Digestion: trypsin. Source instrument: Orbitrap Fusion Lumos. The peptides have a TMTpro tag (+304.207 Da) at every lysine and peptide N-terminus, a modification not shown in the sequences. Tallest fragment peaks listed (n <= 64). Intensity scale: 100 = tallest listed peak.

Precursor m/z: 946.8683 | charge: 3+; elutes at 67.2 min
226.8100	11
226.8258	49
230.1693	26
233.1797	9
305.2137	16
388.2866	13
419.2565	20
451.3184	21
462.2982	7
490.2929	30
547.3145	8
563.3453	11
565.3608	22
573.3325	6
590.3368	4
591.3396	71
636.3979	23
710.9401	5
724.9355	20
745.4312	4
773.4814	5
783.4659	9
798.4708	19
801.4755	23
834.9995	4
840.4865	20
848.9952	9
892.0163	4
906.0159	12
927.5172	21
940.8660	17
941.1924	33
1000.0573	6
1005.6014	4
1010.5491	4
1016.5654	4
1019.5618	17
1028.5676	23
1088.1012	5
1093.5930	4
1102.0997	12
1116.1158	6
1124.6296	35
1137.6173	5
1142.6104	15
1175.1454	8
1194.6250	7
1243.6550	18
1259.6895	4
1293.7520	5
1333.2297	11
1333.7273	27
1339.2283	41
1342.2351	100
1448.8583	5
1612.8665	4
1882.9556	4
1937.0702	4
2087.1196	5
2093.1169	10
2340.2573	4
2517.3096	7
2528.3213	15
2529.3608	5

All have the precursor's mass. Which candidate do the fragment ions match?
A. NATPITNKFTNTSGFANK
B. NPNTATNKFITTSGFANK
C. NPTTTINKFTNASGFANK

The answer is A. Number of matched b and y ions: 26 for A, 13 for B and 12 for C.

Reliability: secure
Identified fragments: {"whole tag": 305.21, "b1": 419.26, "y1": 451.32, "a2": 462.30, "b2": 490.29, "a3": 563.35, "y2": 565.36, "b3-H2O": 573.33, "b3": 591.34, "y3": 636.40, "b8^2": 724.94, "a5": 773.48, "y4": 783.47, "b9^2": 798.47, "b5": 801.48, "y5": 840.49, "b10^2": 849.00, "b11^2": 906.02, "y6": 927.52, "precursor-H2O^3": 940.87, "precursor-NH3^3": 941.19, "b13^2": 1000.06, "PITNKF internal": 1005.60, "y7-H2O": 1010.55, "b7": 1016.57, "y13^2": 1019.56, "y7": 1028.57, "b15-NH3^2": 1093.59, "b15^2": 1102.10, "y15-NH3^2": 1116.12, "y15^2": 1124.63, "b16^2": 1137.62, "y8": 1142.61, "y16^2": 1175.15, "y9": 1243.66, "b8": 1448.86, "y12": 1937.07}